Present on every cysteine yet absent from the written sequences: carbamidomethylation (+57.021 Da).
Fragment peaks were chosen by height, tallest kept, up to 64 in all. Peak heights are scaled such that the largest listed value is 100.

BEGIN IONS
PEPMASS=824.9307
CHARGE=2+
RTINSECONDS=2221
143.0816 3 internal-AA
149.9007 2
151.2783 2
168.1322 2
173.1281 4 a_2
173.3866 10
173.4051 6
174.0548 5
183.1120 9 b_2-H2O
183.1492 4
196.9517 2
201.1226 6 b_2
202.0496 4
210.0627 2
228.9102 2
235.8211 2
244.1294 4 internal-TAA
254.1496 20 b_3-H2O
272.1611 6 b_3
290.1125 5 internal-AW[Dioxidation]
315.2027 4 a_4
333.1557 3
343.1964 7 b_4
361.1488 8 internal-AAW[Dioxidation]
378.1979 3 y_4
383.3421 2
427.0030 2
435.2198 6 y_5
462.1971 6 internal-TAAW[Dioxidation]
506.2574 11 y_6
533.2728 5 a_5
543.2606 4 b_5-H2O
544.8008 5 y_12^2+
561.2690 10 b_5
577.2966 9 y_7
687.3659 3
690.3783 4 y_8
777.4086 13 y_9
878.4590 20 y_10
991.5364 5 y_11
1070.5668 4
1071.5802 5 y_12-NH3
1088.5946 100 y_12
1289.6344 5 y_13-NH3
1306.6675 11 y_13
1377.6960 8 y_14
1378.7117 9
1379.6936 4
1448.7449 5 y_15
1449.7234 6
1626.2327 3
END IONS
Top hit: VTAAW[Dioxidation]PITSIAAGSSGK, fairly high, 90%
Modified residues: dioxidation on W5
Formula: C72H117N19O25
Error: +0.0 ppm
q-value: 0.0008
Protein match: SCP domain-containing protein (FEAC_26540, A0A0D8FR53)
Position in protein: 49-65
Species: Ferrimicrobium acidiphilum
Measured neutral mass: 1647.847 Da
Stretches of unproven order: V1-T2, S14-K17

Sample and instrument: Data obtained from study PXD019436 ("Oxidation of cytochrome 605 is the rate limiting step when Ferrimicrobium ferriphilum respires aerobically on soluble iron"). Derived from Ferrimicrobium acidiphilum DSM 19497. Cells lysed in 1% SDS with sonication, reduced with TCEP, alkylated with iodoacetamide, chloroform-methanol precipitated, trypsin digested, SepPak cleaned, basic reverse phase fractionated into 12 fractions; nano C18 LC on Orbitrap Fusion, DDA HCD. Digestion: trypsin. Mass spectrometer Orbitrap Fusion, fragmentation HCD.